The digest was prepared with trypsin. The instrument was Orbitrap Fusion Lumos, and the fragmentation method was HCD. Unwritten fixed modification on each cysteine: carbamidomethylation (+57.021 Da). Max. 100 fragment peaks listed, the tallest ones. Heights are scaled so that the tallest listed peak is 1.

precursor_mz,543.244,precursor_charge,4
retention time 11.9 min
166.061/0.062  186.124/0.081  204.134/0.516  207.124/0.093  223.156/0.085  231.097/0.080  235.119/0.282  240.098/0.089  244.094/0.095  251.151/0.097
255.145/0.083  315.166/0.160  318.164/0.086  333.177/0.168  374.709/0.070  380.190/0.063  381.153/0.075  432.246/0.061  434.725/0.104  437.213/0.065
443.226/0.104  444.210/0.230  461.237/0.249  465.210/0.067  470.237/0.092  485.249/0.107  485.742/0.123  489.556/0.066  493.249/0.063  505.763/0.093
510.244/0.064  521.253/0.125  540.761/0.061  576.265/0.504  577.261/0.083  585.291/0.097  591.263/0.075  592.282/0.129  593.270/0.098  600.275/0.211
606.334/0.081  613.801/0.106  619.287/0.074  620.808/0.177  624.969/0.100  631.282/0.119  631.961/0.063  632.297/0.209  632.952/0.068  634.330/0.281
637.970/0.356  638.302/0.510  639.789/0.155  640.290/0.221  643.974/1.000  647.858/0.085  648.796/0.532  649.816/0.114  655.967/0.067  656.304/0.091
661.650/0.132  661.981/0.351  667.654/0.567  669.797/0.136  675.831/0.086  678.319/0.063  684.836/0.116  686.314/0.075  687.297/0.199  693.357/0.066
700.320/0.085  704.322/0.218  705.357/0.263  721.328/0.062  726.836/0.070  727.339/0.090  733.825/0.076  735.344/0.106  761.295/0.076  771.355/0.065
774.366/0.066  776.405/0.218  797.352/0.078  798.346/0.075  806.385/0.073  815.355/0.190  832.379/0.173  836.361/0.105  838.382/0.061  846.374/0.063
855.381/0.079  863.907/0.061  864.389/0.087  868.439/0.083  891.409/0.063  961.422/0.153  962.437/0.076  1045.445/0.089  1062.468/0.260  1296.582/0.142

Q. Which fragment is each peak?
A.
m/z 204.13: y_2
m/z 333.18: y_3
m/z 461.24: y_4
m/z 576.27: y_5
m/z 704.32: y_6
m/z 832.38: y_7
m/z 961.42: y_8
m/z 1062.47: y_9
m/z 600.28: y_10^2+
m/z 1296.58: y_11
m/z 648.80: y_11^2+
m/z 838.38: y_14^2+
m/z 700.32: y_18^3+
m/z 761.30: b_7
m/z 381.15: b_7^2+
m/z 669.80: b_12^2+
m/z 733.83: b_13^2+
m/z 489.56: b_13^3+
m/z 855.38: b_15^2+
m/z 186.12: y_2-18
m/z 315.17: y_3-18
m/z 443.23: y_4-18
m/z 444.21: y_4-17
m/z 686.31: y_6-18
m/z 687.30: y_6-17
m/z 815.36: y_7-17
m/z 1045.45: y_9-17
m/z 591.26: y_10-18^2+
m/z 639.79: y_11-18^2+
m/z 640.29: y_11-17^2+
m/z 776.41: b_8-98
m/z 505.76: b_10-98^2+
m/z 620.81: b_12-98^2+
m/z 684.84: b_13-98^2+
m/z 806.39: b_15-98^2+
m/z 846.37: b_15-18^2+
m/z 207.12: int PH-28
m/z 223.16: int HI-28
m/z 231.10: int TE
m/z 235.12: int PH
m/z 244.09: int QD
m/z 251.15: int HI
m/z 465.21: int PHTE
m/z 593.27: int PHTEQ
m/z 721.33: int PHTEQQ

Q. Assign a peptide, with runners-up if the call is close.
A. AAGS(ph)KEHIPHTEQQDQEGK
Estimated confidence: 99%
Runners-up: none in contention

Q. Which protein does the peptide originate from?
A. SPARC-like protein 1 (Sparcl1, P70663), residues 280 to 298.

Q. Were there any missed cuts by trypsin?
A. Total missed: 1 (after K5).

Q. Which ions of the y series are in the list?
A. y2, y3, y4, y5, y6, y7, y8, y9, y10, y11, y14 and y18.

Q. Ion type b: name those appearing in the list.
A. b7, b12, b13 and b15.